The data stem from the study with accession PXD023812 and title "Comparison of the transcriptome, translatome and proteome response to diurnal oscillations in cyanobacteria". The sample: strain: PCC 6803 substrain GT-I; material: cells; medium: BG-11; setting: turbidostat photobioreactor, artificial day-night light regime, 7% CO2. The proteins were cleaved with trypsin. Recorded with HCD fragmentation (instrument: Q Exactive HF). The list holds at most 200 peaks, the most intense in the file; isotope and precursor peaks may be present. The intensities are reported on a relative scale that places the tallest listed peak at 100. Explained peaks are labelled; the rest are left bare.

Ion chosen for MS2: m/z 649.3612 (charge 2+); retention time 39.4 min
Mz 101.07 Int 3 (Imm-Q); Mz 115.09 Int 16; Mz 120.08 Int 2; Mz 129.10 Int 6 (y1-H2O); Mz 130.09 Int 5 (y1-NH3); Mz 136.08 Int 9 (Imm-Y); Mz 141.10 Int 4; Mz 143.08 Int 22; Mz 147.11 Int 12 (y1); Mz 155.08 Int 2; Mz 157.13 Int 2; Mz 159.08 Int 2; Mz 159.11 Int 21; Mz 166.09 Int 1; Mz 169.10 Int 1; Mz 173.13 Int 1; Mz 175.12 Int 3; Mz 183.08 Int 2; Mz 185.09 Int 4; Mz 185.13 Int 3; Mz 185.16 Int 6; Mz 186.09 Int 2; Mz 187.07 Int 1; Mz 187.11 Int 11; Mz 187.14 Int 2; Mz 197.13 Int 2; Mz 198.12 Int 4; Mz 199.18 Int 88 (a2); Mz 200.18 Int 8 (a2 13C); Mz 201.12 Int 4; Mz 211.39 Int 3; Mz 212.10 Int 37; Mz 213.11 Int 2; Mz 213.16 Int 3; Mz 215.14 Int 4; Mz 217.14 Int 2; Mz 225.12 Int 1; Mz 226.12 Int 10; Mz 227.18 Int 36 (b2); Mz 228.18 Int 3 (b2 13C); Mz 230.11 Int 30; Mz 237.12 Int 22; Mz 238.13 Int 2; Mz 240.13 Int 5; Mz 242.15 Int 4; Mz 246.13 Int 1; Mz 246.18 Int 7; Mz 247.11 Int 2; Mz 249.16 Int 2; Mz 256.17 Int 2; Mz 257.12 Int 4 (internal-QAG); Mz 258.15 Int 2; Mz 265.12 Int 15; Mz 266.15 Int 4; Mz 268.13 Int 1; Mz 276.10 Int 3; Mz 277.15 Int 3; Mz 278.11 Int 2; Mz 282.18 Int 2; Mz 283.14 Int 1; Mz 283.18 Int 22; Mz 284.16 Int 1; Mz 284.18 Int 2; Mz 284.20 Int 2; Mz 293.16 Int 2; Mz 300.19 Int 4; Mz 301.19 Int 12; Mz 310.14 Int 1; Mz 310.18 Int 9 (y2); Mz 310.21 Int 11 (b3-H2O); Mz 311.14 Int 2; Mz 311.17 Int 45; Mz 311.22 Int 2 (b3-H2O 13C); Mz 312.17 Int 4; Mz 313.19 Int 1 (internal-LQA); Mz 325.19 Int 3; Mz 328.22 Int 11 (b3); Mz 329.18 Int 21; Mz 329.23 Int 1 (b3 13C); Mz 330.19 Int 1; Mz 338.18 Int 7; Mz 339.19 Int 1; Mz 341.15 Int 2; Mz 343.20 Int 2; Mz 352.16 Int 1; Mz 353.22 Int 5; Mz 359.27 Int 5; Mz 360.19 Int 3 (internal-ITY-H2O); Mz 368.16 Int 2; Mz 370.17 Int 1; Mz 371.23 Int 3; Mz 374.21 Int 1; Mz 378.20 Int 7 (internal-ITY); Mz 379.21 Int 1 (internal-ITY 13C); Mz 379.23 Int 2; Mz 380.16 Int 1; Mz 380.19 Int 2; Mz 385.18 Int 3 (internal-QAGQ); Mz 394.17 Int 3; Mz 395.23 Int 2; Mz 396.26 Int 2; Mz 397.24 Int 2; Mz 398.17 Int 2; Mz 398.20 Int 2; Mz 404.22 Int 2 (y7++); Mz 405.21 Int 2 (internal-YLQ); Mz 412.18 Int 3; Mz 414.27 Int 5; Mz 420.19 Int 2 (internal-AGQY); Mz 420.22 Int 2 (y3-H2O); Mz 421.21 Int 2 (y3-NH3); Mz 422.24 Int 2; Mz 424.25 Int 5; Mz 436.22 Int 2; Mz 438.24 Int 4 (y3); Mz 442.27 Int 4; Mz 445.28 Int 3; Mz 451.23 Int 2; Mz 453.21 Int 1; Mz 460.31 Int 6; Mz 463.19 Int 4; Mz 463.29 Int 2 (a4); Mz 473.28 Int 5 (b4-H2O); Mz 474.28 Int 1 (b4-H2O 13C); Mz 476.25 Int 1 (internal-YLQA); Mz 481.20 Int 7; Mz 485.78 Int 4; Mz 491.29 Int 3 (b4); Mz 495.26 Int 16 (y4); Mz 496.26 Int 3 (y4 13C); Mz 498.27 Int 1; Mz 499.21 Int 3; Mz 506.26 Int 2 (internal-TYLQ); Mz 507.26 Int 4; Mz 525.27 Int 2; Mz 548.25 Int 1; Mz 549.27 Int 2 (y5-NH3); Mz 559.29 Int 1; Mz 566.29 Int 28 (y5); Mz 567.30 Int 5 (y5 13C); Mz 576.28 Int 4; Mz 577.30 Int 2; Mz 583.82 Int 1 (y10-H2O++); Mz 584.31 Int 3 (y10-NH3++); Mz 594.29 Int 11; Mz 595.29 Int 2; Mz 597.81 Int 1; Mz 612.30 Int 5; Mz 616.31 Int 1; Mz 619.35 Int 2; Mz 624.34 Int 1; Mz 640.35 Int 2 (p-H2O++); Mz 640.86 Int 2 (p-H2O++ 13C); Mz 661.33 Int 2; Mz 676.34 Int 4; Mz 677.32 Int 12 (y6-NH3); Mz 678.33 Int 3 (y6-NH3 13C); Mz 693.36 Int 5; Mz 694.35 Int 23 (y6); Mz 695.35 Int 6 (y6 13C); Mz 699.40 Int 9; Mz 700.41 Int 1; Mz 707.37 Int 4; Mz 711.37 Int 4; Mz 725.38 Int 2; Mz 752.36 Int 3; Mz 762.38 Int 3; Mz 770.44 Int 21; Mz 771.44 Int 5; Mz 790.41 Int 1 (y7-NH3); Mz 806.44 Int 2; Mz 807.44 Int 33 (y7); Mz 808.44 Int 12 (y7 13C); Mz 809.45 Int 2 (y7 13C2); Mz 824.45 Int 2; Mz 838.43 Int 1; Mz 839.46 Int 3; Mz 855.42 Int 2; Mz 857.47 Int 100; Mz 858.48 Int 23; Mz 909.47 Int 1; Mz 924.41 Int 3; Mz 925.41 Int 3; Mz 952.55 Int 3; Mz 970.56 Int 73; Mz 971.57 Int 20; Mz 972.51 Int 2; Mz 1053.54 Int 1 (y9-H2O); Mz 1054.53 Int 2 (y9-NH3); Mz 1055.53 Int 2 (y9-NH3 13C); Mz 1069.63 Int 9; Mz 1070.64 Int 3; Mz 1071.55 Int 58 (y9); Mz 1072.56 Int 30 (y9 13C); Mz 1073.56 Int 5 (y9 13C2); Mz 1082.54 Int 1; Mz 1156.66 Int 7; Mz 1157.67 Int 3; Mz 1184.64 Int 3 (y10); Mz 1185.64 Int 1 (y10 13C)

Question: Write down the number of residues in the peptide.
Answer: 11 residues.

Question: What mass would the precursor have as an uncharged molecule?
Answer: From (m/z − 1.00728) × 2 we get 1296.708 Da.

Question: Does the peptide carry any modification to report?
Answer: No modification to report.

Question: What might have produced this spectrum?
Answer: LITYLQAGQYK (near certain)

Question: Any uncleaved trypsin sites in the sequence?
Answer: Count: 0.